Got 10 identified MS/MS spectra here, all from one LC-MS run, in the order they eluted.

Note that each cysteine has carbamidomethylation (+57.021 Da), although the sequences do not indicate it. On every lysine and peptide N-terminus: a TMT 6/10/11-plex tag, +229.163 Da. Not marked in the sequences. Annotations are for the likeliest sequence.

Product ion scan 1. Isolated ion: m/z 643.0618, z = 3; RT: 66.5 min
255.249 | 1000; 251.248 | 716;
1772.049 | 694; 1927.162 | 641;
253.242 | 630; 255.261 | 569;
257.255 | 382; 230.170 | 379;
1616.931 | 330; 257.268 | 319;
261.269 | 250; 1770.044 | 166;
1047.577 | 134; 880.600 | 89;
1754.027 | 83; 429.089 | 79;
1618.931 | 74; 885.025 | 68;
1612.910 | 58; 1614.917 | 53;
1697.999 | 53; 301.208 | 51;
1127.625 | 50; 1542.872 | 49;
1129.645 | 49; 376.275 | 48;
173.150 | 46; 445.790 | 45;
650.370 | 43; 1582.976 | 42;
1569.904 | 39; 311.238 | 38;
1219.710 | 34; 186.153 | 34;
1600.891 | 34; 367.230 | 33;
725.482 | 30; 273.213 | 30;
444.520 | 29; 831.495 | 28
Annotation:
376.275: y(1)+
880.600: y(3)+
1582.976: y(7)+
831.495: b(3)+
1047.577: b(5)+
1927.162: parent+
230.170: whole tag
Peptide: DKETDKFK
Match probability: 90%
Monoisotopic mass: 1926.1598 Da
Order not shown by the fragments: K2-E3, T4-D5, K6-F7

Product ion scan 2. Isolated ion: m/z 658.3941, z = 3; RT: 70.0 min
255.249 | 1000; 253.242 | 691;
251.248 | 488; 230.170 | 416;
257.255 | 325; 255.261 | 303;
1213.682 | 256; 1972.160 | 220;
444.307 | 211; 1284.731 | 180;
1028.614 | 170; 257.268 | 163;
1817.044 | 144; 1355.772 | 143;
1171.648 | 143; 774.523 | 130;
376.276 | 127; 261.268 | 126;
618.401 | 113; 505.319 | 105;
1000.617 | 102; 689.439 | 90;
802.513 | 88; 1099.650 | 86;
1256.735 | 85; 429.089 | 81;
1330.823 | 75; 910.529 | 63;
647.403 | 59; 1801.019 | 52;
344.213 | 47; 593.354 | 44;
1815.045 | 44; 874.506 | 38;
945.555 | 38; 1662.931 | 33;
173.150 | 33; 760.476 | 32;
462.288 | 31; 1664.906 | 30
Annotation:
376.276: y(1)+
505.319: y(2)+
618.401: y(3)+
689.439: y(4)+
760.476: y(5)+
945.555: y(7)+
1171.648: y(9)+
344.213: b(1)+
802.513: b(3)+
1028.614: b(5)+
1099.650: b(6)+
1213.682: b(7)+
1284.731: b(8)+
1355.772: b(9)+
774.523: a(3)+
1000.617: a(5)+
1256.735: a(8)+
230.170: whole tag
Peptide: NTKPEANAALEK
Match probability: 99%
Monoisotopic mass: 1972.1562 Da
Order not shown by the fragments: T2-K3, P4-E5

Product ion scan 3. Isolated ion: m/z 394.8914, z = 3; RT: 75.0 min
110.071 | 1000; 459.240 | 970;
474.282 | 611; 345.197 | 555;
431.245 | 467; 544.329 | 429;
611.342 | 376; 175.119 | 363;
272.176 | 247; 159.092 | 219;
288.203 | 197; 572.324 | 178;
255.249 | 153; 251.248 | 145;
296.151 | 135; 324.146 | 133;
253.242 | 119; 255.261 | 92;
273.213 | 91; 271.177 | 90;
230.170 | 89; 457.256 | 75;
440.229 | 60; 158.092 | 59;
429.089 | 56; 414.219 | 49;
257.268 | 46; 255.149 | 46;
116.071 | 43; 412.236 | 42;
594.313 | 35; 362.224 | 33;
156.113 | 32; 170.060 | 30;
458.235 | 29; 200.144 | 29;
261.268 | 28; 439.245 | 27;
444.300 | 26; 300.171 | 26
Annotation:
175.119: y(1)+
288.203: y(2)+
474.282: y(3)+
611.342: y(4)+
345.197: b(1)+
459.240: b(2)+
572.324: b(3)+
158.092: y(1)-NH3+
271.177: y(2)-NH3+
457.256: y(3)-NH3+
594.313: y(4)-NH3+
431.245: a(2)+
544.329: a(3)+
272.176: int. WI-CO
296.151: int. HW-CO
300.171: int. WI
324.146: int. HW
110.071: H immonium
159.092: W immonium
230.170: whole tag
Peptide: DNIHWIR
Match probability: 98%
Monoisotopic mass: 1181.6508 Da
Species: Cyprinodon variegatus
Order not shown by the fragments: none

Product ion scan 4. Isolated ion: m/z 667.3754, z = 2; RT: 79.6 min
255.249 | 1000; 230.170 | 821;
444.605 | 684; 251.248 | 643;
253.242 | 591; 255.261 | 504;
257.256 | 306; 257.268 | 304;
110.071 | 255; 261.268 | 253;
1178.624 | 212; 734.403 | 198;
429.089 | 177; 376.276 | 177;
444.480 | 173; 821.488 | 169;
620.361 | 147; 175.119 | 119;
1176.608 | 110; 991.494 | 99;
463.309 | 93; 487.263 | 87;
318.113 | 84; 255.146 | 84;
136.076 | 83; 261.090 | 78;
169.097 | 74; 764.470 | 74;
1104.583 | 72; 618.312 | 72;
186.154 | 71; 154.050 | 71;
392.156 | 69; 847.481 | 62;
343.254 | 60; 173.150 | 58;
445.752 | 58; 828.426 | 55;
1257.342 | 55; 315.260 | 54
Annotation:
175.119: y(1)+
487.263: y(5)+
828.426: y(8)+
991.494: y(9)+
343.254: b(1)+
620.361: b(3)+
734.403: b(4)+
847.481: b(5)+
315.260: a(1)+
136.076: Y immonium
230.170: whole tag
Peptide: IYNNIPAGSR
Match probability: 90%
Monoisotopic mass: 1332.7353 Da
Species: Cyprinodon variegatus
Order not shown by the fragments: P6-S9

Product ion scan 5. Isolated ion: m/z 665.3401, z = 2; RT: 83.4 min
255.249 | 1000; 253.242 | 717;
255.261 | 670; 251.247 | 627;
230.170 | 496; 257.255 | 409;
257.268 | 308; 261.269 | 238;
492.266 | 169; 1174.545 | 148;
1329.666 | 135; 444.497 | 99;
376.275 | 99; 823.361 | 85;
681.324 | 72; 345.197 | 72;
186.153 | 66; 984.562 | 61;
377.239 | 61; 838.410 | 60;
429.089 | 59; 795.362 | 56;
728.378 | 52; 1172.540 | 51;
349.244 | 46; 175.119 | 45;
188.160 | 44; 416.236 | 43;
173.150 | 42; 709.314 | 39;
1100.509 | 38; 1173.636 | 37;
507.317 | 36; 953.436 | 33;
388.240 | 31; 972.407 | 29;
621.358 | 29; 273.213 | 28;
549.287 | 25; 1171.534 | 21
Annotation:
376.275: y(1)+
507.317: y(2)+
621.358: y(3)+
838.410: y(5)+
953.436: y(6)+
377.239: b(1)+
492.266: b(2)+
549.287: b(3)+
709.314: b(4)+
823.361: b(5)+
349.244: a(1)+
681.324: a(4)+
795.362: a(5)+
1329.666: parent+
230.170: whole tag
Peptide: FDGCNMK
Match probability: 90%
Monoisotopic mass: 1328.6623 Da
Species: Cyprinodon variegatus
Order not shown by the fragments: none

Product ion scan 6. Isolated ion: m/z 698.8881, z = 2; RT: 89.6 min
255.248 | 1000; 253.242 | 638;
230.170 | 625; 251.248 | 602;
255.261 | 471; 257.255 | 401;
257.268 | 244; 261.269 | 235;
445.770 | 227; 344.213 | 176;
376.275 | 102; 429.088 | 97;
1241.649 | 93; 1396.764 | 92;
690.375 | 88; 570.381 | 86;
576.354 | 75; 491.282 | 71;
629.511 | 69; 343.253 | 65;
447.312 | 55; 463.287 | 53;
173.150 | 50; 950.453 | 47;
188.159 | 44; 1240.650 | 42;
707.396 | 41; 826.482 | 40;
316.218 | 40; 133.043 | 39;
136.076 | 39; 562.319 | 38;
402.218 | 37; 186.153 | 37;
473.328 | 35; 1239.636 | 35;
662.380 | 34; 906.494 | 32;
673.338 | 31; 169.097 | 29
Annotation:
376.275: y(1)+
447.312: y(2)+
576.354: y(3)+
707.396: y(4)+
906.494: y(6)+
344.213: b(1)+
491.282: b(2)+
562.319: b(3)+
690.375: b(4)+
950.453: b(6)+
316.218: a(1)+
463.287: a(2)+
662.380: a(4)+
1396.764: parent+
230.170: whole tag
Peptide: NFAQMEAK
Match probability: 90%
Monoisotopic mass: 1395.7586 Da
Order not shown by the fragments: none

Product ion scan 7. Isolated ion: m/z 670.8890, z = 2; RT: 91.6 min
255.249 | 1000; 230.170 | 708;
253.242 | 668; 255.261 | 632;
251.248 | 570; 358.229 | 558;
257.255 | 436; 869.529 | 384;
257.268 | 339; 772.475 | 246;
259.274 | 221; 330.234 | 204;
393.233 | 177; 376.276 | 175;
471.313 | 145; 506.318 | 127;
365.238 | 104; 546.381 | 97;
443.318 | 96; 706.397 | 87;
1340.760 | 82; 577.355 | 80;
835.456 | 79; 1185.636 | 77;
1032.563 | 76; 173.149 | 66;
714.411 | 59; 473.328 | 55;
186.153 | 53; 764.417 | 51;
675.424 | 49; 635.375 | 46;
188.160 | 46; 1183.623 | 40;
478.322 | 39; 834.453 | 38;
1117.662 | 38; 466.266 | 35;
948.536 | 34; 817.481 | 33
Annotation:
376.276: y(1)+
635.375: y(3)+
764.417: y(4)+
835.456: y(5)+
948.536: y(6)+
393.233: b(1)+
506.318: b(2)+
577.355: b(3)+
706.397: b(4)+
834.453: b(5)+
365.238: a(1)+
478.322: a(2)+
1340.760: parent+
230.170: whole tag
Peptide: YLAEQMK
Match probability: 90%
Monoisotopic mass: 1339.7576 Da
Species: Cyprinodon variegatus
Order not shown by the fragments: none
Probable co-eluting peptide: QIPPEGLK, 2+, precursor 670.42. Ions: b(2)+ 471.313, y(3)+ 546.381, y(4)+ 675.424, y(5)+ 772.475, y(6)+ 869.529

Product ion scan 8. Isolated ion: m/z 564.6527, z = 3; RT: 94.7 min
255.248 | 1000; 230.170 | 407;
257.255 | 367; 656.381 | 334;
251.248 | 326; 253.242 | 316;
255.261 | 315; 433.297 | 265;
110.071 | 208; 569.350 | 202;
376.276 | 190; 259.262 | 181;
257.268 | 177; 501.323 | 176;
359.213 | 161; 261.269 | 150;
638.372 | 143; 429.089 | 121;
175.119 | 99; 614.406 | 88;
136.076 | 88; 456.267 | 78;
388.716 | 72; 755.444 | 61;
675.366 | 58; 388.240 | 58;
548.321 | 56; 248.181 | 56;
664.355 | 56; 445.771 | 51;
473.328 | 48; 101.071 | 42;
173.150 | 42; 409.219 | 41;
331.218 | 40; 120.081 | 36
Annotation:
376.276: y(1)+
433.297: y(2)+
359.213: b(1)+
456.267: b(2)+
569.350: b(3)+
656.381: b(4)+
755.444: b(5)+
675.366: y(4)-NH3+
638.372: b(4)-H2O+
331.218: a(1)+
101.071: Q immonium
230.170: whole tag
Peptide: EPISVSSAQMGK
Match probability: 99%
Monoisotopic mass: 1690.9330 Da
Species: Cyprinodon variegatus
Order not shown by the fragments: S6-M10

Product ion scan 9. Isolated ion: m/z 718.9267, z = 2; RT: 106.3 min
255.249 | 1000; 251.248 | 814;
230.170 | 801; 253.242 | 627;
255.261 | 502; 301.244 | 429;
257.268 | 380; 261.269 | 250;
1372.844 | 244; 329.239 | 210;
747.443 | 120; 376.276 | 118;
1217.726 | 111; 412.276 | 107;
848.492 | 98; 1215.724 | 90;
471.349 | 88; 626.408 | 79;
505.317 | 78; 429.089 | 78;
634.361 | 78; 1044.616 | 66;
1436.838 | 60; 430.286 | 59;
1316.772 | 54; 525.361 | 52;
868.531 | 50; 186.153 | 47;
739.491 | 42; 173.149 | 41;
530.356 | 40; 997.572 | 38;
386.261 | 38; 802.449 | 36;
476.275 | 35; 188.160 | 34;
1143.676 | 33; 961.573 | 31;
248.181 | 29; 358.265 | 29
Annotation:
376.276: y(1)+
505.317: y(2)+
634.361: y(3)+
747.443: y(4)+
848.492: y(5)+
961.573: y(6)+
329.239: b(1)+
476.275: b(2)+
358.265: y(1)-H2O+
1044.616: y(7)-CH4SO+
412.276: b(2)-CH4SO+
525.361: b(3)-CH4SO+
626.408: b(4)-CH4SO+
739.491: b(5)-CH4SO+
868.531: b(6)-CH4SO+
997.572: b(7)-CH4SO+
301.244: a(1)+
1436.838: parent+
230.170: whole tag
Peptide: VM[+15.9949]ITLEEK
Match probability: 99%
Monoisotopic mass: 1435.8362 Da
Species: Cyprinodon variegatus
Order not shown by the fragments: none

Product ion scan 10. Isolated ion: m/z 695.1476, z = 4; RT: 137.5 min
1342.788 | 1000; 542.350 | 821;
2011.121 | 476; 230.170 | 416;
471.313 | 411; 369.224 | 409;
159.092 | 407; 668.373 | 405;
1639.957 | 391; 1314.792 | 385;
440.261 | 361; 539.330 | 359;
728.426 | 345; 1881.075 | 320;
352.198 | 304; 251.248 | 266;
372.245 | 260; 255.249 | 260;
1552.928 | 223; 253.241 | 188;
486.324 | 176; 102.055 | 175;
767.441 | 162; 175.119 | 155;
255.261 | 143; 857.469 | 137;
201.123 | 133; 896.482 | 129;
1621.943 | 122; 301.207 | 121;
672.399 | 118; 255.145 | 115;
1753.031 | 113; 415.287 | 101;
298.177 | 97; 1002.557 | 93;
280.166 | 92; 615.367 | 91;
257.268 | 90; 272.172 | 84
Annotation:
175.119: y(1)+
272.172: y(2)+
369.224: y(3)+
440.261: y(4)+
539.330: y(5)+
668.373: y(6)+
767.441: y(7)+
896.482: y(8)+
301.207: b(1)+
372.245: b(2)+
471.313: b(3)+
542.350: b(4)+
728.426: b(5)+
857.469: b(6)+
1342.788: b(9)+
1552.928: b(11)+
1639.957: b(12)+
1753.031: b(13)+
2011.121: b(15)+
255.145: y(2)-NH3+
352.198: y(3)-NH3+
1621.943: b(12)-H2O+
1314.792: a(9)+
201.123: int. LS
280.166: int. PLS-H2O
298.177: int. PLS
415.287: int. GK
486.324: int. AGK
615.367: int. EAGK
102.055: E immonium
159.092: W immonium
230.170: whole tag
Peptide: AAVAWEAGKPLSIEEVEVAPPR
Match probability: 99%
Monoisotopic mass: 2776.5529 Da
Species: Cyprinodon variegatus
Order not shown by the fragments: A7-K9, P10-L11

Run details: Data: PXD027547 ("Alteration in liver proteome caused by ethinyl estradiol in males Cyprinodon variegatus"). Sample: Cyprinodon variegatus. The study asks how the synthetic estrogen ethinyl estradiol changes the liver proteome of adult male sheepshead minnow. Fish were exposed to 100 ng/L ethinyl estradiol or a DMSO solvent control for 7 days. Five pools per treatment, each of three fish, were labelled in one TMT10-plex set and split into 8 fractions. Peptides were produced with trypsin as the protease. Spectra from LTQ Orbitrap Elite.